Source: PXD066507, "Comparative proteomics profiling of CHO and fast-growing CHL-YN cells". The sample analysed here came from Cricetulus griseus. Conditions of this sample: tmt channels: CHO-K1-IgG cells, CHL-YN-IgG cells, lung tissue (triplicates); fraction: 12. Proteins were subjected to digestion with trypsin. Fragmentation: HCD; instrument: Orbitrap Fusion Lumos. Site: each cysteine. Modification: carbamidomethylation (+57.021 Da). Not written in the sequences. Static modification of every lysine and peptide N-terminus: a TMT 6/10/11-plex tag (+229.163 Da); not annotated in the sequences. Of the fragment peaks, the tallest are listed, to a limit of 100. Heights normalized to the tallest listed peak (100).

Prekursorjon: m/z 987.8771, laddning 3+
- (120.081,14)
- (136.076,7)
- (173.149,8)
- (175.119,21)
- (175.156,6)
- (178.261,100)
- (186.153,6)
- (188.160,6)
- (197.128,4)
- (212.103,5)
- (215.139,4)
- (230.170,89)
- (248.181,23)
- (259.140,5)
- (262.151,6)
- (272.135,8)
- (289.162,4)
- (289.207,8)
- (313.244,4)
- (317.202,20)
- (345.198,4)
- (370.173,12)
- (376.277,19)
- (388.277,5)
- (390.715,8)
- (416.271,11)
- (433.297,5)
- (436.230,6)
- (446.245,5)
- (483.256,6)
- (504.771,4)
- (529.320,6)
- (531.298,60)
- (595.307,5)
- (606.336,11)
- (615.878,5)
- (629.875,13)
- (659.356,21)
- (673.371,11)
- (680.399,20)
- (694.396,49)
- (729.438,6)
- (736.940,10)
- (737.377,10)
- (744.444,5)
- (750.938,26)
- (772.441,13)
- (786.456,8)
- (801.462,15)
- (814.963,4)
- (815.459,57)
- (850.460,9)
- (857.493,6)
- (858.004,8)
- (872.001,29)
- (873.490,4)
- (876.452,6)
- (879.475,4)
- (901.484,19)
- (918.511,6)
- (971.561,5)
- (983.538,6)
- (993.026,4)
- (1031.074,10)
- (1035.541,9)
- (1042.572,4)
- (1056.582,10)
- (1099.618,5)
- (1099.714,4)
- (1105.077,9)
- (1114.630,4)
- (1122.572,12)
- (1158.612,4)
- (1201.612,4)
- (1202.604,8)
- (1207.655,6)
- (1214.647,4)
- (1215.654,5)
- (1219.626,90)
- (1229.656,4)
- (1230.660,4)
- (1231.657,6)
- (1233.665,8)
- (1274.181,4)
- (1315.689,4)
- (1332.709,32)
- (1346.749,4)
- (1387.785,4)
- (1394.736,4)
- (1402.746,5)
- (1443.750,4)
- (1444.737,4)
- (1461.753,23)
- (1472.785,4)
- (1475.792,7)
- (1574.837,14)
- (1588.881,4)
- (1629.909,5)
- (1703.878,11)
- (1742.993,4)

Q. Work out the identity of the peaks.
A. [(120.081, "imm. F"), (175.119, "y1+"), (230.170, "whole tag"), (272.135, "y2-NH3+"), (289.162, "y2+"), (289.207, "a1+"), (317.202, "b1+"), (370.173, "int. PSGQ"), (388.277, "a2+"), (416.271, "b2+"), (436.230, "y3+"), (483.256, "int. PSGQL"), (531.298, "b3+"), (606.336, "y5+"), (629.875, "b7++"), (659.356, "b4+"), (694.396, "b8++"), (729.438, "int. LEKE"), (737.377, "y6+"), (744.444, "a5+"), (750.938, "b9++"), (772.441, "b5+"), (815.459, "b10++"), (850.460, "y7+"), (872.001, "b11++"), (873.490, "a6+"), (901.484, "b6+"), (1031.074, "y16++"), (1035.541, "y9+"), (1056.582, "b15++"), (1122.572, "y10+"), (1201.612, "y11-H2O+"), (1202.604, "y11-NH3+"), (1207.655, "y19-NH3++"), (1219.626, "y11+"), (1315.689, "y12-NH3+"), (1332.709, "y12+"), (1387.785, "b8+"), (1443.750, "y13-H2O+"), (1444.737, "y13-NH3+"), (1461.753, "y13+"), (1574.837, "y14+"), (1629.909, "b10+"), (1703.878, "y15+"), (1742.993, "b11+")]

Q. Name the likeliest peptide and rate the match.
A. SVDQLEKEIELPSGQLMGLFNR
How sure: almost certain, 99%